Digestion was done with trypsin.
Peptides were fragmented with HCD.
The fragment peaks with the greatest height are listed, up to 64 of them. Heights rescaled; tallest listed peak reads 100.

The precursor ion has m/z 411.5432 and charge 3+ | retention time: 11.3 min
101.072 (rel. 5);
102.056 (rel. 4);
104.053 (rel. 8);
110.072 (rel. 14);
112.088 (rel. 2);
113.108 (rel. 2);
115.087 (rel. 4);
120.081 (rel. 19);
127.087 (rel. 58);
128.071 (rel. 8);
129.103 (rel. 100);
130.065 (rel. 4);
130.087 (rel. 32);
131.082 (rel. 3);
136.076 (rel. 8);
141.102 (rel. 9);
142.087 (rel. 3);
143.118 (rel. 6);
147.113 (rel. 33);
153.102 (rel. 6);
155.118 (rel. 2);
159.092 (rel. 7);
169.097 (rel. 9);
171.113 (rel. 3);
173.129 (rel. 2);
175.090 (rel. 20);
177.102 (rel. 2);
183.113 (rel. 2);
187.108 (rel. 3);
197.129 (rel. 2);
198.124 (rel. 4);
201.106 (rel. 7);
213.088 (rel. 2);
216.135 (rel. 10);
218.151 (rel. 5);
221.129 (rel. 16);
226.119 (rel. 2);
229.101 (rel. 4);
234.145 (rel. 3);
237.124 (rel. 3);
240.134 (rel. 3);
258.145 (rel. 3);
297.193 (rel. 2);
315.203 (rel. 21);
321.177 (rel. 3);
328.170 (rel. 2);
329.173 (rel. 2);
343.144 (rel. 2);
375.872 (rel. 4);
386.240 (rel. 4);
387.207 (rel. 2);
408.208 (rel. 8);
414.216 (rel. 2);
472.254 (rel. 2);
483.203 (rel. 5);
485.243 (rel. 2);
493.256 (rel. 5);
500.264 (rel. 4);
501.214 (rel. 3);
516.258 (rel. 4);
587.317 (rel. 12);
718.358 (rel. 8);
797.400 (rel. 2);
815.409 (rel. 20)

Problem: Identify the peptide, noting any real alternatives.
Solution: AMSKPMGGSAPAK
Chance of being right: 99%

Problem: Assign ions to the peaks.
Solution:
imm. M 104.053
y1-H2O+ 129.103
y1-NH3+ 130.087
y1+ 147.113
a2+ 175.090
y2+ 218.151
internal APA 240.134
y3-H2O+ 297.193
y3+ 315.203
internal PMGG 343.144
y4+ 386.240
y9++ 408.208
internal KPMG 414.216
y10++ 472.254
internal PMGGSA 501.214
y7+ 587.317
y8+ 718.358
y9-H2O+ 797.400
y9+ 815.409

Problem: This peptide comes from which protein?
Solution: Cytoskeleton-associated protein 5 (Ckap5, A2AGT5), residues 1090 to 1102.

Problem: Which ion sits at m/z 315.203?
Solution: The identity of the m/z 315.203 peak is y3+: the last 3 residues (PAK), charge 1+.